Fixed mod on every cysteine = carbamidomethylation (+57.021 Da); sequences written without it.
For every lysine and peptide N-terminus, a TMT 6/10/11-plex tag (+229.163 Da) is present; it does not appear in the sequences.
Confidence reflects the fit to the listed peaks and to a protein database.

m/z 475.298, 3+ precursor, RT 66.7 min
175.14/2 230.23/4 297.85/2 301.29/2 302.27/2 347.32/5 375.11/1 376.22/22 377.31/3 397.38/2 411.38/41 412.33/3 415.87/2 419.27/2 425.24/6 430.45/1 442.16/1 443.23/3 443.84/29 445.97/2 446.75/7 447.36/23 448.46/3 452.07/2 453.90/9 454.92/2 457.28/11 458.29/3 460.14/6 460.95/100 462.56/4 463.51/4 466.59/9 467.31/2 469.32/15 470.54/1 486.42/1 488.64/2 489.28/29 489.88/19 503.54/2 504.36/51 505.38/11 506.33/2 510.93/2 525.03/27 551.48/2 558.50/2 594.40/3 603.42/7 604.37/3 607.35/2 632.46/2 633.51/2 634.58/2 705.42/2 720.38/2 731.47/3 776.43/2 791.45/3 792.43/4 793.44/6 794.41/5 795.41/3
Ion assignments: 376.22 y1 +K, 447.36 y2 +A, 504.36 y3 +G, 603.42 y4 +V, 731.47 y6 +GA, 415.87 y7++ +V, 594.40 b4, 347.32 b5++ +V, 411.38 b7++ +GA, 460.95 b8++ +V, 489.28 b9++ +G, 525.03 b10++ +A, 469.32 parent-H2O+++, 377.31 y1 13C, 448.46 y2 13C, 505.38 y3 13C, 604.37 y4 13C
Hits: {"GHAVVGAVGAK": "99%"}
Calculated monoisotopic mass: 1422.8713 Da; Backbone bonds with an ion: 6 of 10; Protein: Integrin alpha-L (ITGAL, P20701); Location: 361-371; Organism: Homo sapiens; Precursor neutral mass: 1422.872 Da; Order taken from the database: G1-V4, G6-A7

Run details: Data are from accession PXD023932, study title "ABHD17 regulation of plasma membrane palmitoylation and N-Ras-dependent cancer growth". organism=Homo sapiens. Sample conditions: strain: OCI-AML3; material: cells. Protease used: trypsin. Fragmentation by CID. Fragment masses are of low resolution, good to about 0.5 m/z.